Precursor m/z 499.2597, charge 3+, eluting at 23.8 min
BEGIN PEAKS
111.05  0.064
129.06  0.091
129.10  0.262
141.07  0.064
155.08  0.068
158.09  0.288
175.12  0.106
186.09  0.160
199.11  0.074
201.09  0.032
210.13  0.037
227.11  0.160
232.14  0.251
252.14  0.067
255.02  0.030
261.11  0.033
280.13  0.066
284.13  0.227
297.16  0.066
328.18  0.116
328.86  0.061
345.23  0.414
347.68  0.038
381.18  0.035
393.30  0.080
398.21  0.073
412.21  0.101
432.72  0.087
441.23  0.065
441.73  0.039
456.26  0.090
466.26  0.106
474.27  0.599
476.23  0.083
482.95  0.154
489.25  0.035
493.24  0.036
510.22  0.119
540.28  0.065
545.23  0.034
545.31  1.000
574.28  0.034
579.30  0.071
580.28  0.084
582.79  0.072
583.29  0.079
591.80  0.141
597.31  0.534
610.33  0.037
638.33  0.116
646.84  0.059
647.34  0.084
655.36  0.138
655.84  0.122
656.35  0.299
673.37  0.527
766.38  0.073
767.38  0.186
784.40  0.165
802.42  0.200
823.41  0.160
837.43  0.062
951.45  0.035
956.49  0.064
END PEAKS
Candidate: NAKPEGPEQAELGR [0.99]
Mods: none | Error: +9.7 ppm | Bonds covered: 11 of 13 | Taxon: Homo sapiens | Stretches of unproven order: N1-A2, P4-E5
Assignments:
BEGIN PEAKS
111.05  0.064 [unknown]
129.06  0.091 [unknown]
129.10  0.262 [unknown]
141.07  0.064 [unknown]
155.08  0.068 [int GP]
158.09  0.288 [a2]
175.12  0.106 [y1]
186.09  0.160 [b2]
199.11  0.074 [int PE-CO]
201.09  0.032 [int AE]
210.13  0.037 [unknown]
227.11  0.160 [int PE]
232.14  0.251 [y2]
252.14  0.067 [unknown]
255.02  0.030 [unknown]
261.11  0.033 [unknown]
280.13  0.066 [unknown]
284.13  0.227 [int PEG]
297.16  0.066 [b3-NH3]
328.18  0.116 [y6-H2O²⁺]
328.86  0.061 [unknown]
345.23  0.414 [y3]
347.68  0.038 [b7²⁺]
381.18  0.035 [int PEGP]
393.30  0.080 [unknown]
398.21  0.073 [unknown]
412.21  0.101 [unknown]
432.72  0.087 [unknown]
441.23  0.065 [y8-H2O²⁺]
441.73  0.039 [y8-NH3²⁺]
456.26  0.090 [y4-H2O]
466.26  0.106 [unknown]
474.27  0.599 [y4]
476.23  0.083 [b9²⁺]
482.95  0.154 [unknown]
489.25  0.035 [unknown]
493.24  0.036 [unknown]
510.22  0.119 [unknown]
540.28  0.065 [b5]
545.23  0.034 [unknown]
545.31  1.000 [y5]
574.28  0.034 [unknown]
579.30  0.071 [b6-H2O]
580.28  0.084 [b6-NH3]
582.79  0.072 [y11-H2O²⁺]
583.29  0.079 [y11-NH3²⁺]
591.80  0.141 [y11²⁺]
597.31  0.534 [b6]
610.33  0.037 [unknown]
638.33  0.116 [unknown]
646.84  0.059 [y12-H2O²⁺]
647.34  0.084 [y12-H2O²⁺ 13C]
655.36  0.138 [y6-H2O]
655.84  0.122 [y12²⁺]
656.35  0.299 [y6-NH3]
673.37  0.527 [y6]
766.38  0.073 [unknown]
767.38  0.186 [unknown]
784.40  0.165 [y7-H2O]
802.42  0.200 [y7]
823.41  0.160 [b8]
837.43  0.062 [unknown]
951.45  0.035 [b9]
956.49  0.064 [y9]
END PEAKS

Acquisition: The sample was prepared from Homo sapiens. Ion dissociation was performed by HCD.